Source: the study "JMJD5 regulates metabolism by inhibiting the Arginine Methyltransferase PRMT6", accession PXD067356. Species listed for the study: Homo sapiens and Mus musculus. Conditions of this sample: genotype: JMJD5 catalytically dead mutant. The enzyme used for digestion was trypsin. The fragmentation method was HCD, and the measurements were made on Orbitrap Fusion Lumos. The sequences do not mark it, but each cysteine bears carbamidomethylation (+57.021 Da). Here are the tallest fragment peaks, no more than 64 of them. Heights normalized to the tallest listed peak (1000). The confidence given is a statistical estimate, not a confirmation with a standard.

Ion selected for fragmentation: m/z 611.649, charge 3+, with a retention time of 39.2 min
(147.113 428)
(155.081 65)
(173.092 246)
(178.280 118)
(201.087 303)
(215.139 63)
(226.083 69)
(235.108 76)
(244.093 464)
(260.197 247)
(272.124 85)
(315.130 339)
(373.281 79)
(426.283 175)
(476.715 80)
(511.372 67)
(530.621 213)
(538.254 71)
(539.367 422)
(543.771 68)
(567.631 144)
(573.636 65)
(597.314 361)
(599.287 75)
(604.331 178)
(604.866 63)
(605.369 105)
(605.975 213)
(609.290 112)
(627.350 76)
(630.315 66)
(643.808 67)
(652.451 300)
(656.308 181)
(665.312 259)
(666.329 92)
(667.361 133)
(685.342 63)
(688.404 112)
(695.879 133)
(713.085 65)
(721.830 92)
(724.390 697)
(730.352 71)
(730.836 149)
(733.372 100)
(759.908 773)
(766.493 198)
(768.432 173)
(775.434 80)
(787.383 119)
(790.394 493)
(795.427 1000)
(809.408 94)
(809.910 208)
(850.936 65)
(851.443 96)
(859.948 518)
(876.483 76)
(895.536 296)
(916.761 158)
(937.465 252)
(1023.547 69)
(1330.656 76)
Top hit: (+43.01)-AEAAGHRDTLYTMLIK
Posterior probability: 0.80
Neutral mass: 1831.925 Da
Fragment assignments: 795.427 is y14++, 759.908 is y13++, 724.390 is y12++, 859.948 is y15++, 244.093 is b2, 147.113 is y1, 315.130 is b3, 201.087 is internal-EA, 665.312 is b12++, 260.197 is y2, 173.092 is internal-EA-CO, 530.621 is y14+++, 605.975 is precursor-NH3+++, 656.308 is b12-H2O++, 768.432 is y6, 730.836 is b13++, 695.879 is y11++, 787.383 is b14++, 605.369 is y5, 851.443 is y15-NH3++, 721.830 is b13-H2O++, 272.124 is internal-EAA, 476.715 is b9++, 373.281 is y3, 627.350 is y10++, 226.083 is b2-H2O, 573.636 is y15+++, 850.936 is y15-H2O++, 215.139 is internal-TL